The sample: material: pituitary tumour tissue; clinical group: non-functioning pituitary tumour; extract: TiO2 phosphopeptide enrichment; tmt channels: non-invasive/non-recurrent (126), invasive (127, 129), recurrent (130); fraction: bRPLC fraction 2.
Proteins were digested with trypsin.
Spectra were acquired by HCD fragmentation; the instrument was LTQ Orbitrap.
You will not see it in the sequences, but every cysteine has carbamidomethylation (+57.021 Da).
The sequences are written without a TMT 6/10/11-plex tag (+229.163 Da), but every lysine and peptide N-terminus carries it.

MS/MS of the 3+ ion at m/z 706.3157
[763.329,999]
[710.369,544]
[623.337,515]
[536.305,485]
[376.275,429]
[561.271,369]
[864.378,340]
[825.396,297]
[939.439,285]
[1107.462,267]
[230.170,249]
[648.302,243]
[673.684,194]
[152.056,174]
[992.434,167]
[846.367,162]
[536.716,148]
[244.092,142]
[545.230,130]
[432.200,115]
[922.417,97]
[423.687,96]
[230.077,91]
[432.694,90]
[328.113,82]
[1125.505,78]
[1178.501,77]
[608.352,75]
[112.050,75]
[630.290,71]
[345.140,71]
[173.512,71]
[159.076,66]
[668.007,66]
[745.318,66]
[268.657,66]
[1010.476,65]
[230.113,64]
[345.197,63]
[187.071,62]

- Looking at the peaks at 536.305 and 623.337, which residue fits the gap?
  Spacing 87.032 -> serine (S), residue mass 87.032.

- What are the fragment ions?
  [(159.076, "internal-DA-CO"), (187.071, "internal-DA"), (230.077, "internal-ND"), (230.113, "internal-TQ"), (230.170, "tag ion"), (244.092, "internal-QD"), (268.657, "y2(2+)"), (345.140, "internal-DTQ"), (345.197, "b1"), (376.275, "y1"), (536.305, "y2"), (561.271, "b3"), (623.337, "y3"), (630.290, "b4-H2O"), (648.302, "b4"), (710.369, "y4"), (745.318, "b5-H2O"), (763.329, "b5"), (825.396, "y5"), (846.367, "b6-H2O"), (864.378, "b6"), (922.417, "y6-NH3"), (939.439, "y6"), (992.434, "b7"), (1010.476, "y7"), (1107.462, "b8"), (1125.505, "y8"), (1178.501, "b9")]

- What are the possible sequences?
  DTDSDTQDANDSSCK
Match confidence: confident, 99%
Alternatives: none

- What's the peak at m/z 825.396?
  m/z 825.396, ion y5, the last 5 residues (DSSCK), charge 1+.